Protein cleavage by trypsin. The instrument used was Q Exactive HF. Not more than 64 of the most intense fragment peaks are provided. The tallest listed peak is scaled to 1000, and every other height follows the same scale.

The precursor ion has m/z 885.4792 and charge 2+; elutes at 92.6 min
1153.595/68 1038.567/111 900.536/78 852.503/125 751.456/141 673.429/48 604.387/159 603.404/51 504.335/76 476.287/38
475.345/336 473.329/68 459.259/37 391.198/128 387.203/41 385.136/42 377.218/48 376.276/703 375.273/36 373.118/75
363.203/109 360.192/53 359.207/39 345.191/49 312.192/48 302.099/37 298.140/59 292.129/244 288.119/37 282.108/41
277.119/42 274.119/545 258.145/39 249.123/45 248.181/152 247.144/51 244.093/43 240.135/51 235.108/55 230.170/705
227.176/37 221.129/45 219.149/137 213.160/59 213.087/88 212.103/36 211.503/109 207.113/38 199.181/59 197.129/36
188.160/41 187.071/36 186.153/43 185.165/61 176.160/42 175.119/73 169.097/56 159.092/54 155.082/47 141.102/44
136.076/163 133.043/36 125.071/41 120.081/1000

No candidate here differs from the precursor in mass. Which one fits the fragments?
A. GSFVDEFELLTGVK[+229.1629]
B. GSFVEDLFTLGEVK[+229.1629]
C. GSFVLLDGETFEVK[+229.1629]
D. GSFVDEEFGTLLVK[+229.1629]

Best fit: C
Matched b and y ions per candidate: 4 for A, 5 for B, 9 for C and 4 for D.

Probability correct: 99%
Explained peaks:
120.081  imm(F)
185.165  int VL-CO
187.071  int GE
199.181  int LL-CO
207.113  int SF-CO
213.160  int VL
219.149  int FV-CO
221.129  int TF-CO
227.176  int LL
230.170  cleaved tag
235.108  int SF
247.144  int FV
249.123  int TF
274.119  b3-H2O
277.119  int FE
288.119  int GET
292.129  b3
302.099  int DGE
363.203  a4
376.276  y1
391.198  b4
475.345  y2
604.387  y3
751.456  y4
852.503  y5
1038.567  y7
1153.595  y8